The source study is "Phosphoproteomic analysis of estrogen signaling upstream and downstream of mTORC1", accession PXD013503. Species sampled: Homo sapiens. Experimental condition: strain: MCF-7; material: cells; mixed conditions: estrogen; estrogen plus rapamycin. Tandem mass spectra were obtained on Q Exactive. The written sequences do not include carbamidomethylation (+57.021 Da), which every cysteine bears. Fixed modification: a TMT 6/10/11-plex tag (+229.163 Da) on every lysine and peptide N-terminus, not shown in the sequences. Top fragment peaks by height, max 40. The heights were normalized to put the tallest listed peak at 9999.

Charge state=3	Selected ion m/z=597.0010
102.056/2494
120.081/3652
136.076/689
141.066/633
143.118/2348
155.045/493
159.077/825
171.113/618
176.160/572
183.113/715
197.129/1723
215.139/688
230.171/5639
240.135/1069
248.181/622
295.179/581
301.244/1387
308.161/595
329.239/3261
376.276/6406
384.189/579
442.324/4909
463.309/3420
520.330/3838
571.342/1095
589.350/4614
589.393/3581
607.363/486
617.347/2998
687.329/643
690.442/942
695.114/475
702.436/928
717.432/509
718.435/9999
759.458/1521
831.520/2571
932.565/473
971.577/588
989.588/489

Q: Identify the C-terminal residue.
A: K = lysine.

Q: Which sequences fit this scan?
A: VLFELTGLS(+79.97)GSK
Posterior probability: 99%
Close rivals: none

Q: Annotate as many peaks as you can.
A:
- b4+, 718.435
- y1+, 376.276
- cleaved tag, 230.171
- b2+, 442.324
- y4-H3PO4+, 589.350
- y3+, 520.330
- immonium F, 120.081
- b3+, 589.393
- y2+, 463.309
- b1+, 329.239
- b5+, 831.520
- immonium E, 102.056
- internal GL-CO, 143.118
- internal LT-H2O, 197.129
- y6-H3PO4+, 759.458
- a1+, 301.244
- a4+, 690.442
- y5-H3PO4+, 702.436
- internal TG, 159.077
- internal LT, 215.139
- y4+, 687.329
- internal TG-H2O, 141.066
- internal GL, 171.113
- b7-H2O+, 971.577
- y4-H3PO4++, 295.179
- b7+, 989.588
- b6+, 932.565